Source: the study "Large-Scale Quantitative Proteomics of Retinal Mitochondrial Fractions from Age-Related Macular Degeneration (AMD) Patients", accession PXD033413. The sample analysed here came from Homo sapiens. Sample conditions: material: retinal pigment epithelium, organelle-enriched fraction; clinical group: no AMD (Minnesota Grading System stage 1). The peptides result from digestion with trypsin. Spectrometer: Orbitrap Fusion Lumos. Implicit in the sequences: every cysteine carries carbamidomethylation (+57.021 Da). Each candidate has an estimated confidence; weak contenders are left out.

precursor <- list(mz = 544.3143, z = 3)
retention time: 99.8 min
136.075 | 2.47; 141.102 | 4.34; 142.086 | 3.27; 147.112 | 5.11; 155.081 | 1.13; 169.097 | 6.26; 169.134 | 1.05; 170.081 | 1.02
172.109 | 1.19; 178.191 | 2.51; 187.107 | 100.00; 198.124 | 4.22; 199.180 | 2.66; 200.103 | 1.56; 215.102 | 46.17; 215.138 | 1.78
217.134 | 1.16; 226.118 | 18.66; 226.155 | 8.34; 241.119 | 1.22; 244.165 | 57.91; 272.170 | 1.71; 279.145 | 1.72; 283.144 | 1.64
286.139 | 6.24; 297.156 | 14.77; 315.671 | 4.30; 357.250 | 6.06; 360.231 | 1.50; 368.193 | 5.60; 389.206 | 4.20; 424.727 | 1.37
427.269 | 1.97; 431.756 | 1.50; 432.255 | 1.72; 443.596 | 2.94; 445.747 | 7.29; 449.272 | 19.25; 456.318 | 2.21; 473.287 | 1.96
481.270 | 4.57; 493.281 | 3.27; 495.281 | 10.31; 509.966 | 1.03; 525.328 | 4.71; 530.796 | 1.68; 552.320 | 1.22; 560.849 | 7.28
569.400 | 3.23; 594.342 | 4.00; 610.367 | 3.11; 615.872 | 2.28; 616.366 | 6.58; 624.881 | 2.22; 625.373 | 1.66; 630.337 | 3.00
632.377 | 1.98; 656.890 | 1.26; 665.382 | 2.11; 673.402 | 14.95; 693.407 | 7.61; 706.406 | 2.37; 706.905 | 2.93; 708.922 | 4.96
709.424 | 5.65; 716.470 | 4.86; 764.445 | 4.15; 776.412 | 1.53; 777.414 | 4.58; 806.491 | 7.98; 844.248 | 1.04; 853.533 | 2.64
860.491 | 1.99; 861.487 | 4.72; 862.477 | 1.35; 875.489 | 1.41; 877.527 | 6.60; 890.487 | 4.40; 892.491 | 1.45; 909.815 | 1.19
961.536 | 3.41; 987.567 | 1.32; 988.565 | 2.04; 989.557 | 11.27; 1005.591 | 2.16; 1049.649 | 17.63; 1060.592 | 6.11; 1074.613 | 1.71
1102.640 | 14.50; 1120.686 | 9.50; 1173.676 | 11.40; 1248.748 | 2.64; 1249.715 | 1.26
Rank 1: DVAPQAPVHFLVIPK (99%)
Chemical formula: C78H123N19O19 | Error: -2.0 ppm | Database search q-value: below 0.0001 | Protein match: Adenosine 5'-monophosphoramidase HINT2 (HINT2, Q9BX68) | Location: 80-94 | Taxon: Homo sapiens | Stretches of unproven order: D1-V2, P7-V8
Fragment annotation:
147.112 → y1
244.165 → y2
357.250 → y3
456.318 → y4
569.400 → y5
716.470 → y6
853.533 → y7
427.269 → y7 2+
1049.649 → y9
525.328 → y9 2+
1120.686 → y10
560.849 → y10 2+
1248.748 → y11
624.881 → y11 2+
673.402 → y12 2+
449.272 → y12 3+
708.922 → y13 2+
215.102 → b2
286.139 → b3
226.155 → y2-H2O
616.366 → y11-NH3 2+
187.107 → a2
141.102 → int. AP-CO
169.097 → int. AP
172.109 → int. QA-CO
198.124 → int. PQ-CO
200.103 → int. QA
226.118 → int. PQ
297.156 → int. APQ
368.193 → int. APQA
594.342 → int. PVHFL
630.337 → int. PQAPVH
693.407 → int. PVHFLV
709.424 → y13 2+ isotope